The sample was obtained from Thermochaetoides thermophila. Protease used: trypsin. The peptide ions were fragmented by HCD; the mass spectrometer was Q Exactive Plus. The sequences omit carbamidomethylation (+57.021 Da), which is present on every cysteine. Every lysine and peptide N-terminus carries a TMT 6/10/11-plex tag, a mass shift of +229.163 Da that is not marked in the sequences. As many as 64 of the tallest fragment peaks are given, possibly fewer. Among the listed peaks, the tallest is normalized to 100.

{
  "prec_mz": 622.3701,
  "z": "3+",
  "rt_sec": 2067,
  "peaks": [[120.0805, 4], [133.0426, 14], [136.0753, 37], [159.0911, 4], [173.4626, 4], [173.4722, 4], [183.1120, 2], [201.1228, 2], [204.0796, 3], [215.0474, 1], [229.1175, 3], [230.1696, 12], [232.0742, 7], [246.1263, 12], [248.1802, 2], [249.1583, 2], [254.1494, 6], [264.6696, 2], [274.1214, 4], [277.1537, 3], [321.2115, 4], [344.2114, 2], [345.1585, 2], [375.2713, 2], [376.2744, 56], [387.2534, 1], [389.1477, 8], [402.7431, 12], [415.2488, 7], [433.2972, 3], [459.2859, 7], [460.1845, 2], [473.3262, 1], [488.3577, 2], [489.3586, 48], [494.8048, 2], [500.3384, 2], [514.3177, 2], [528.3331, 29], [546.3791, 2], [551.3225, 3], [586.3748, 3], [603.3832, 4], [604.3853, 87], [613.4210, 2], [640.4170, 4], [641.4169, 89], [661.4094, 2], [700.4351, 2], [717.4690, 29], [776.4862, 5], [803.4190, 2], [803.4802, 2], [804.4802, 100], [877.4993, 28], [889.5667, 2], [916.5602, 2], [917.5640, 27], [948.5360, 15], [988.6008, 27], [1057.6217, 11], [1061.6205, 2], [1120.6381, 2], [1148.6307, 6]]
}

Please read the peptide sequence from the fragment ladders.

Neutral precursor mass: 1864.088 Da, from m/z 622.3701 at charge 3+.

y-ion ladder, read starting at the C-terminus, from H2O plus a proton (19.018):
y1 376.2744: +357.2566 = K(+229.16)
y2 489.3586: +113.0842 = L/I
y3 604.3853: +115.0267 = D
y4 717.4690: +113.0837 = L/I
y5 877.4993: +160.0303 = C(+57.02)
y6 948.5360: +71.0367 = A
y7 1061.6205: +113.0845 = L/I
Last y -> MH+ (whole peptide): 803.48 = an open gap

b ladder, read from the N-terminal end, beginning with a proton (1.007):
b1 344.2114: +343.2041 = N with the terminal +229.16
b2 415.2488: +71.0374 = A
b3 528.3331: +113.0843 = L/I
b4 641.4169: +113.0838 = L/I
b5 804.4802: +163.0633 = Y
b6 917.5640: +113.0838 = L/I
b7 988.6008: +71.0368 = A
b8 1148.6307: +160.0299 = C(+57.02)

Result: NALLYLACIDIK, 1864.090 Da (calculated). These steps cannot tell L from I.

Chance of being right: 0.99
Identified fragments:
133.0426,immonium C(cam)
136.0753,immonium Y
201.1228,internal ID-CO
204.0796,internal AC-CO
229.1175,internal ID
230.1696,intact tag
232.0742,internal AC
246.1263,internal CI-CO
249.1583,internal LY-CO
274.1214,internal CI
277.1537,internal LY
344.2114,b1
345.1585,internal LAC
376.2744,y1
387.2534,a2
389.1477,internal CID
415.2488,b2
460.1845,internal ACID
489.3586,y2
500.3384,a3
528.3331,b3
586.3748,y3-H2O
604.3853,y3
613.4210,a4
641.4169,b4
717.4690,y4
776.4862,a5
804.4802,b5
877.4993,y5
889.5667,a6
917.5640,b6
948.5360,y6
988.6008,b7
1061.6205,y7
1120.6381,a8
1148.6307,b8